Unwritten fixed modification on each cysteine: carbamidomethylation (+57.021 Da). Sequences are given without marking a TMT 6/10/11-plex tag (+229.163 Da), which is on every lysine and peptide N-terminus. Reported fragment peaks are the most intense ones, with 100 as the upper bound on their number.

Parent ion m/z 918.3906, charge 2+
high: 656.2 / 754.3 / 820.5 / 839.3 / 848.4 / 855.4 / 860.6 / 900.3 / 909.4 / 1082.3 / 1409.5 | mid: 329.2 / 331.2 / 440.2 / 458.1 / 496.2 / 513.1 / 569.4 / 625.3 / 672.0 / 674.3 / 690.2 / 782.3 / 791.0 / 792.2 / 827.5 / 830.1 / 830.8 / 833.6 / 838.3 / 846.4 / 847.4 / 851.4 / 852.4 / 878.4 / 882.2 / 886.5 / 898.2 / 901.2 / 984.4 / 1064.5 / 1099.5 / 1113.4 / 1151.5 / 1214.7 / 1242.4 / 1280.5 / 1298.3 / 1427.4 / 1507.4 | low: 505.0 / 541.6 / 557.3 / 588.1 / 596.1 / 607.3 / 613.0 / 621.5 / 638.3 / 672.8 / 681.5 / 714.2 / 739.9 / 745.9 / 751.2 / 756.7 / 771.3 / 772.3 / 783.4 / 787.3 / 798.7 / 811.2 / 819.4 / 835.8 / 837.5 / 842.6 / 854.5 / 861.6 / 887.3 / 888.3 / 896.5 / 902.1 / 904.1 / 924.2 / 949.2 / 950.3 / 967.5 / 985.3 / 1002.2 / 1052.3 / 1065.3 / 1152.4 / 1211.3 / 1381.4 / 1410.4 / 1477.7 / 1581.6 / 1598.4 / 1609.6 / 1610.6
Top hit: EHEEGRDS[Phospho]EEGPR
Reliability: 0.99
PTMs: phosphorylation on S8
Explained intensity: 37%
Source protein: Hepatoma-derived growth factor-related protein 2 (HDGFL2, Q7Z4V5)
Protein's organism: Homo sapiens
Fragment assignments: 329.2 = y3, 458.1 = y4, 754.3 = y6, 1082.3 = y9, 496.2 = b2, 625.3 = b3, 967.5 = b6, 440.2 = y4-18, 656.2 = y6-98, 771.3 = y7-98, 984.4 = y9-98, 1113.4 = y10-98, 1242.4 = y11-98, 607.3 = b3-18, 1151.5 = b8-98, 1280.5 = b9-98, 1409.5 = b10-98, 782.3 = b12-98^2+, 331.2 = a1, 690.2 = y12-98^2+ or b9^2+, 909.4 = precursor-18^2+, 985.3 = y9-98 isotope, 1152.4 = b8-98 isotope, 1410.4 = b10-98 isotope

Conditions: Biological source: Homo sapiens. The study asks how the liver proteome and phosphoproteome change when chronic hepatitis C is treated with direct-acting antivirals. Paired liver biopsies from 8 patients, taken before and immediately after treatment, were TMT-labelled and analysed for global proteins and phosphopeptides. Conditions of this sample: material: liver biopsy; clinical group: chronic hepatitis C virus infection; treatment: before and after direct-acting antiviral therapy mixed in TMT plex. Instrument for these spectra: Orbitrap Fusion. Low-resolution MS/MS; allow 0.5 m/z on fragment masses.